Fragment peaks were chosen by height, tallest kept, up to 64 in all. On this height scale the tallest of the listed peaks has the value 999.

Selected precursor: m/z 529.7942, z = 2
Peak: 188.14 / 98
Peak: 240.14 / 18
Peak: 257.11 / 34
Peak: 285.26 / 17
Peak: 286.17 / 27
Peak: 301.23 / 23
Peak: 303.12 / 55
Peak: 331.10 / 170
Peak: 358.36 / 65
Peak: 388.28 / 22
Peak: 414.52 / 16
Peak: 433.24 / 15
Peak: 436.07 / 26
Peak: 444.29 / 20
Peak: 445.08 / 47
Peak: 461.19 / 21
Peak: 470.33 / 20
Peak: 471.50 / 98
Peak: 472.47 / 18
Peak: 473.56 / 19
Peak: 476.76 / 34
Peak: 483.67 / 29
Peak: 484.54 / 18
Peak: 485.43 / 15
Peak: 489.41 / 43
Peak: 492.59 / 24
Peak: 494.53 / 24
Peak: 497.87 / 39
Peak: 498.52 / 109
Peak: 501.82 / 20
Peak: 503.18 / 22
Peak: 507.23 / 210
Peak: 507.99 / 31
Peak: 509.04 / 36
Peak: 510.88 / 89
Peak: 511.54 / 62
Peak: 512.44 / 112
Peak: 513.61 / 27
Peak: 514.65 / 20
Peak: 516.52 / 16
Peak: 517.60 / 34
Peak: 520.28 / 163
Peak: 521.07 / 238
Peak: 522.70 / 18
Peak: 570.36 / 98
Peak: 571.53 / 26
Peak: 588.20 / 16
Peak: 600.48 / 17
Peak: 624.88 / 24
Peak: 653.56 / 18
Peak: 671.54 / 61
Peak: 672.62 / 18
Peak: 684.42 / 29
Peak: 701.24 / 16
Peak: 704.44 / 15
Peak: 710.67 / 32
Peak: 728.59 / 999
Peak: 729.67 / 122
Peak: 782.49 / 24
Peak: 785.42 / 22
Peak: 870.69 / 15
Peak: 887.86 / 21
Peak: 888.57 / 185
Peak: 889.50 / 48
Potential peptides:
* (+57.02)-LC(+57.02)GTVLGGPK: 80%
Measured neutral mass: 1057.574 Da
Interpreted peaks:
  301.23 y3
  331.10 b2
  358.36 y4
  388.28 b3
  471.50 y5
  472.47 y5 M+1
  489.41 b4
  521.07 precursor-H2O 2+
  570.36 y6 or b5-H2O
  671.54 y7
  672.62 y7 M+1
  710.67 y8-H2O
  728.59 y8
  729.67 y8 M+1
  888.57 y9
  889.50 y9 M+1

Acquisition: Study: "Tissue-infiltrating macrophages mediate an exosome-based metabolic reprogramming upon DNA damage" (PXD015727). Organism(s): Mus musculus. The sample: run type: fraction series; material: bone marrow-derived macrophage conditioned medium; medium: serum-free medium; time: 24 hours culture; extract: SDS-PAGE gel slices, in-gel trypsin digest. Protease: trypsin. The measurements were made on LTQ Orbitrap. Fragments were measured at unit resolution, so match them within 0.5 m/z.